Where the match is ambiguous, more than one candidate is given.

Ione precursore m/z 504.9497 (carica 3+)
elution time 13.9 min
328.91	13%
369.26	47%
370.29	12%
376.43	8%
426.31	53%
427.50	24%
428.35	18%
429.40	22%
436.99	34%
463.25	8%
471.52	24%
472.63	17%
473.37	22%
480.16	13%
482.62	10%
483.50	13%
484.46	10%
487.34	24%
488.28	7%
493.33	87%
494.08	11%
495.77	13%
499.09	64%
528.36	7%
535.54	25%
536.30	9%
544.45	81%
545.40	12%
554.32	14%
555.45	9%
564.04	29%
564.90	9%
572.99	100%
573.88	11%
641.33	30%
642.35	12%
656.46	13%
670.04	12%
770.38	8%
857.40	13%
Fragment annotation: 369.26 = y3; 426.31 = y4; 554.32 = y5; 641.33 = y6; 770.38 = y7; 857.40 = y8; 429.40 = y8²⁺; 493.33 = y9²⁺; 528.36 = b3; 656.46 = b4; 328.91 = b4²⁺; 436.99 = b6²⁺; 544.45 = b8²⁺; 572.99 = b9²⁺; 670.04 = b11²⁺; 471.52 = b2 or b7-H2O²⁺; 499.09 = p-H2O³⁺; 370.29 = y3 isotope; 642.35 = y6 isotope
Best hit: K(tmt)LGQSESQGPPR (prob. 0.90); (tmt)-KLGQSESQGPPR (prob. 0.05)
The peaks do not settle the modification site.
Modifications: a TMT 6/10/11-plex tag on K1
Molecular formula: C61[13C]4H110N19[15N]O21
Matched intensity: 68%
Neutral mass: 1511.827 Da
Order not fixed by the main ion series: K1-G3

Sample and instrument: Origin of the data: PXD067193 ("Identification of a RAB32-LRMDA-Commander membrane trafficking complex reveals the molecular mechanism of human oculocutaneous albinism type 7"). Source organism: Homo sapiens. The sample: material: GFP-trap pulldown from cultured cells; treatment: GFP-trap pull-down; method: TMT 10plex, high-pH fractionated, SPS-MS3, Proteome Discoverer result file. The digest was prepared with trypsin. Fragmentation type: CID. Fragment tolerance: 0.5 m/z.